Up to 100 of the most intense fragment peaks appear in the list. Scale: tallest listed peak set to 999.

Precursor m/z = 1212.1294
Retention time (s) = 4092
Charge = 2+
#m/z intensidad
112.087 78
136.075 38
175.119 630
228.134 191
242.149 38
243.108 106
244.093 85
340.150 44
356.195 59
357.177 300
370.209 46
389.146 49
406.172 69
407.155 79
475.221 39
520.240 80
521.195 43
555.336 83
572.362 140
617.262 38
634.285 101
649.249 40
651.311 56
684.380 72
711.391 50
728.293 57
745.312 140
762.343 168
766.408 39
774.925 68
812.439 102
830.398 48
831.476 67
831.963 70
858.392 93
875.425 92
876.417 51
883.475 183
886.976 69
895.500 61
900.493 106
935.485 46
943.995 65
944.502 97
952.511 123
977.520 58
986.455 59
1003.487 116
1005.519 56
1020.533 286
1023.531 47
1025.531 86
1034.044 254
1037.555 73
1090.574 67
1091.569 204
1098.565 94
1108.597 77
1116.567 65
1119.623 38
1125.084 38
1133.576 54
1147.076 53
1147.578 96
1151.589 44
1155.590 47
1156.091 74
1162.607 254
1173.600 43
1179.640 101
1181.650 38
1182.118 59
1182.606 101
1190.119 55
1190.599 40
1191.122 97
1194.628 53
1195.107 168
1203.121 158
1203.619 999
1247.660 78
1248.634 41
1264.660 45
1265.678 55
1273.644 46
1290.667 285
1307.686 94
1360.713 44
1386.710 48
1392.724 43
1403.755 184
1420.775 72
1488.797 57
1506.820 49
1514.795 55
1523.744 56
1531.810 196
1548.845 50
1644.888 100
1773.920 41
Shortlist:
1) LNEYNQLQLQAAHAQEQIRR: 99%
Modified residues: none | Calculated mass: 2422.2466 Da | Cleavages seen: 15 of 19 | Species: Homo sapiens | Neutral mass: 2422.244 Da | Residues whose order the peaks leave open: A14-E16, Q17-R19
Assigned peaks: y_1 = 175.119, y_4 = 572.362, y_7 = 900.493, y_8 = 1037.555, y_9 = 1108.597, y_10 = 1179.640, y_11 = 1307.686, y_12 = 1420.775, y_13 = 1548.845, y_13^2+ = 774.925, y_14^2+ = 831.476, y_15^2+ = 895.500, y_16^2+ = 952.511, y_17^2+ = 1034.044, y_18^2+ = 1098.565, y_19^2+ = 1155.590, b_2 = 228.134, b_3 = 357.177, b_4 = 520.240, b_5 = 634.285, b_6 = 762.343, b_7 = 875.425, b_8 = 1003.487, b_9 = 1116.567, b_12 = 1386.710, b_13 = 1523.744, b_19^2+ = 1125.084, y_4-NH3 = 555.336, y_5-NH3 = 684.380, y_6-NH3 = 812.439, y_7-NH3 = 883.475, y_8-NH3 = 1020.533, y_9-H2O = 1090.574, y_9-NH3 = 1091.569, y_10-NH3 = 1162.607, y_11-NH3 = 1290.667, y_12-NH3 = 1403.755, y_13-NH3 = 1531.810, y_13-NH3^2+ = 766.408, y_14-NH3 = 1644.888, y_15-NH3^2+ = 886.976, y_16-NH3^2+ = 943.995, y_17-NH3^2+ = 1025.531, y_19-NH3^2+ = 1147.076, b_3-NH3 = 340.150, b_5-NH3 = 617.262, b_6-NH3 = 745.312, b_7-NH3 = 858.392, b_8-NH3 = 986.455, precursor-H2O^2+ = 1203.121, precursor-NH3^2+ = 1203.619, int QL = 242.149, int NQ = 243.108, int NE = 244.093, int NQL = 356.195, int QLQ = 370.209, int NEY-H2O = 389.146, int YNQ = 406.172, int NEY = 407.155, int NEYN = 521.195, imm R-NH3 = 112.087, imm Y = 136.075, y_16-NH3^2+ isotope = 944.502, y_19-NH3^2+ isotope = 1147.578, y_19^2+ isotope = 1156.091

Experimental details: The sample analysed here came from Homo sapiens. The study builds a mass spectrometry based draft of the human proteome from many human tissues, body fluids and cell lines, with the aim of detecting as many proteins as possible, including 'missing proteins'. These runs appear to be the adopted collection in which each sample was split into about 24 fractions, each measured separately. The digestion used trypsin. MS/MS fragmentation: HCD.